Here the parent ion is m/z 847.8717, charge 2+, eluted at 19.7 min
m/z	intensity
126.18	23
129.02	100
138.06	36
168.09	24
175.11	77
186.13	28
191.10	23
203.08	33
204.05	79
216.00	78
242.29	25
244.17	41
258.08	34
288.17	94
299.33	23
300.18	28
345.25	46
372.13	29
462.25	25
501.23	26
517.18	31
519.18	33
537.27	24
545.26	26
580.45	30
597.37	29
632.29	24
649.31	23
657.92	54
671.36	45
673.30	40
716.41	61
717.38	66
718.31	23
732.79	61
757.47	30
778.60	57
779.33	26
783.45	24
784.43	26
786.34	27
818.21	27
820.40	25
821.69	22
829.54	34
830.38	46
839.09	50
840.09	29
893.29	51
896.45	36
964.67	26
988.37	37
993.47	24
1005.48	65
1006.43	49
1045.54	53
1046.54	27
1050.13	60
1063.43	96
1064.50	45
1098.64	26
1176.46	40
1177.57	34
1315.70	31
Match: SSSQELGLKDQEDSDG
Assignment confidence: 0.99
Calculated monoisotopic mass: 1693.7279 Da; Mass error: +0.6 ppm; Share of listed intensity explained: 33%; Cleavages seen: 8 of 15; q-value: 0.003; Taxon: Homo sapiens; Peptide ends: one end was not made by the enzyme; Order not fixed by the main ion series: Q4-E5, K9-D10, Q11-S14, D15-G16
Annotation:
191.10,y2
893.29,y8
1006.43,y9
1063.43,y10
1176.46,y11
717.38,y13^2
175.11,b2
519.18,b5
632.29,b6
1045.54,b10
244.17,b3-H2O
372.13,b4-H2O
501.23,b5-H2O
671.36,b7-H2O
784.43,b8-H2O
839.09,prec-H2O^2
1046.54,b10 iso1
1064.50,y10 iso1
1177.57,y11 iso1

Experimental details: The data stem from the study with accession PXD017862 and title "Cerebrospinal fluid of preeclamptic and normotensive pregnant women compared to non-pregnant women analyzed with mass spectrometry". Organism: Homo sapiens. Sample conditions: material: cerebrospinal fluid. The digesting enzyme was trypsin. Spectra were acquired by HCD fragmentation; the instrument was Orbitrap Fusion Lumos. MS2 resolution: low (0.5 m/z tolerance).